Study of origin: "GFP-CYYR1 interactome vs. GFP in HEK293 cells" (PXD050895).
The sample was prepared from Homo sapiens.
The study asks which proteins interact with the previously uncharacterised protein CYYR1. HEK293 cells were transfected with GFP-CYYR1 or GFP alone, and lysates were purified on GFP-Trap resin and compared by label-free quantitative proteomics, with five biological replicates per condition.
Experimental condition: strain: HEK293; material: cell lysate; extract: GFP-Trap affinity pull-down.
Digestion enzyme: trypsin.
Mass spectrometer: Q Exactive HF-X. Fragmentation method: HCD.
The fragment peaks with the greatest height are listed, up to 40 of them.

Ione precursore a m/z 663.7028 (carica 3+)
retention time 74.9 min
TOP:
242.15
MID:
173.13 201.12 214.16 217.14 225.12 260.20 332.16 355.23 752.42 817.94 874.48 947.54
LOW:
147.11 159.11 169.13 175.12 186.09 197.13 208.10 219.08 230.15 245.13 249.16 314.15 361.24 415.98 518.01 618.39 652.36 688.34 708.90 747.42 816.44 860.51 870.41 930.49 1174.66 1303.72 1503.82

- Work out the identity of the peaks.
  y2 at 260.20, y3 at 361.24, y5 at 618.39, y6 at 747.42, y7 at 860.51, y8 at 947.54, y10 at 1174.66, y11 at 1303.72, y11 2+ at 652.36, y12 2+ at 708.90, y13 at 1503.82, y13 2+ at 752.42, y14 2+ at 817.94, y15 2+ at 874.48, b2 at 242.15, b3 at 355.23, b2-NH3 at 225.12, a2 at 214.16, int SL-CO at 173.13, int SL at 201.12, int IM-CO at 217.14, int MS at 219.08, int TK at 230.15, int IM at 245.13, int IMS-H2O at 314.15, int IMS at 332.16

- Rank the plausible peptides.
  #1 LQIMSLENLSIEKETKL (very high)

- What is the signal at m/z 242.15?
  The peak at m/z 242.15 belongs to b2, i.e. the first 2 residues (LQ), charge 1+.

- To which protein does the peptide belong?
  Asparagine synthetase domain-containing protein 1 (ASNSD1, Q9NWL6), residues 627 to 643.

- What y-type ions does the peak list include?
  y2, y3, y5, y6, y7, y8, y10, y11, y12, y13, y14 and y15.

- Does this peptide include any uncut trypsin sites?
  No cut occurred after K13 and K16, so the count is 2.